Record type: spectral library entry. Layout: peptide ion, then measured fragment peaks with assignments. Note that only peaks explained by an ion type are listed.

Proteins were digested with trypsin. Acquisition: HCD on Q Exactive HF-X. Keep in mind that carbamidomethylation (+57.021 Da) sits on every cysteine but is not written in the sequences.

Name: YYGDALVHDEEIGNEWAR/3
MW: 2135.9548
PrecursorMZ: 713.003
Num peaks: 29
110.073 56 H immonium
136.078 999 Y immonium
175.122 66 y1
185.131 20 int. AL
185.167 26 int. LV-CO
213.163 29 int. LV
237.138 21 int. VH
244.097 67 int. NE
253.097 25 int. HD
299.143 633 a2
327.139 103 b2
357.182 78 int. GDAL
432.242 39 y3
678.312 179 y11^2
727.848 55 y12^2
732.354 138 y6
784.383 27 y13^2
819.908 85 y14^2
845.440 58 y7
877.417 26 y15^2
896.935 22 y16-H2O^2
897.429 38 y16-NH3^2
905.934 337 y16^2
974.492 33 y8
987.468 128 y17^2
1103.525 56 y9
1218.555 107 y10
1355.621 148 y11
1454.687 33 y12
ID confidence: 99%

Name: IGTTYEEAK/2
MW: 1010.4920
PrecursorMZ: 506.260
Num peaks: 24
129.104 258 y1-H2O
130.088 144 y1-NH3
136.078 216 Y immonium
143.120 156 a2
147.115 223 y1
159.079 58 int. GT
171.116 395 b2
185.095 67 int. TT-H2O
200.142 58 y2-H2O
203.106 62 int. TT
218.153 279 y2
272.165 70 b3
347.197 108 y3
412.203 63 y7-H2O^2
422.163 55 int. YEE
440.715 361 y8-H2O^2
458.232 48 y4-H2O
476.243 151 y4
497.258 182 p-H2O^2
639.308 410 y5
740.358 309 y6
841.414 316 y7
880.420 364 y8-H2O
898.433 999 y8
ID confidence: 99%

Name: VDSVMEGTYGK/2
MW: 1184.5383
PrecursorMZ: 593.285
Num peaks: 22
102.057 118 E immonium
104.055 675 M immonium
129.104 335 y1-H2O
130.088 179 y1-NH3
136.078 521 Y immonium
147.115 367 y1
187.111 492 a2
204.138 199 y2
215.106 716 b2
247.114 124 int. TY-H2O
265.123 130 int. TY
284.128 483 b3-H2O
302.141 346 b3
367.204 237 y3
383.199 131 b4-H2O
451.188 218 int. EGTY
525.275 365 y5
654.319 405 y6
785.362 999 y7
884.431 170 y8
971.469 681 y9
1086.492 364 y10
ID confidence: 99%

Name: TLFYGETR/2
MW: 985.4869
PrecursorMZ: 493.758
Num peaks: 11
102.057 107 E immonium
120.083 765 F immonium
136.078 312 Y immonium
175.122 215 y1
187.147 999 a2
215.142 361 b2
276.171 140 y2
350.139 50 int. YGE
462.237 262 y4
625.303 344 y5
772.373 748 y6
ID confidence: 99%